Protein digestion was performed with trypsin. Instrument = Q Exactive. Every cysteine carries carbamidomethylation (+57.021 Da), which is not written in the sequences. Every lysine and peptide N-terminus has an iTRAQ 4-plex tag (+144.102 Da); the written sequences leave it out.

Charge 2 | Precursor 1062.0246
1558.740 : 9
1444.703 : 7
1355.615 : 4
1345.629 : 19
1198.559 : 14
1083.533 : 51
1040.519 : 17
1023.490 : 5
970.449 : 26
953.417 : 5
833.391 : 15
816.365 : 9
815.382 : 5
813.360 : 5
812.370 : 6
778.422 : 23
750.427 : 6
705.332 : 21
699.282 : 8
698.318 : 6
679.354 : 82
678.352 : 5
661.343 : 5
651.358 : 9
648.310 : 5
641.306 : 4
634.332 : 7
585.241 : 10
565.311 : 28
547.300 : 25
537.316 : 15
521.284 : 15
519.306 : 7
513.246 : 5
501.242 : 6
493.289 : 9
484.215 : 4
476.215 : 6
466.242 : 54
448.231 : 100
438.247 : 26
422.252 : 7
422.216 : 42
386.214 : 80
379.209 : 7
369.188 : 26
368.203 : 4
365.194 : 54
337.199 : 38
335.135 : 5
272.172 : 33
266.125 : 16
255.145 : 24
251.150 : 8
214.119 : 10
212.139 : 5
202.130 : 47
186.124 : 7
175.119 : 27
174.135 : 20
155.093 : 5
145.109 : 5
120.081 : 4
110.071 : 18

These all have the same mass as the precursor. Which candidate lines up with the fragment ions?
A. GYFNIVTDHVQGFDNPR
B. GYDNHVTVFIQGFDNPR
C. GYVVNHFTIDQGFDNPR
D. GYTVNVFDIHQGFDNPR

D

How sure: 99%
Annotated peaks: {"110.071": "imm H", "120.081": "imm F", "145.109": "whole tag", "174.135": "a1", "175.119": "y1", "186.124": "internal VN-CO", "202.130": "b1", "214.119": "internal VN", "251.150": "internal IH", "255.145": "y2-NH3", "266.125": "internal HQ", "272.172": "y2", "337.199": "a2", "365.194": "b2", "368.203": "y3-H2O", "369.188": "y3-NH3", "379.209": "internal IHQ", "386.214": "y3", "438.247": "a3", "448.231": "b3-H2O", "466.242": "b3", "476.215": "internal NVFD", "484.215": "y4-NH3", "501.242": "y4", "513.246": "internal FDIH", "537.316": "a4", "547.300": "b4-H2O", "565.311": "b4", "648.310": "y5", "651.358": "a5", "661.343": "b5-H2O", "679.354": "b5", "705.332": "y6", "750.427": "a6", "778.422": "b6", "815.382": "y7-H2O", "816.365": "y7-NH3", "833.391": "y7", "953.417": "y8-NH3", "970.449": "y8", "1023.490": "b8-NH3", "1040.519": "b8", "1083.533": "y9", "1198.559": "y10", "1345.629": "y11", "1444.703": "y12", "1558.740": "y13"}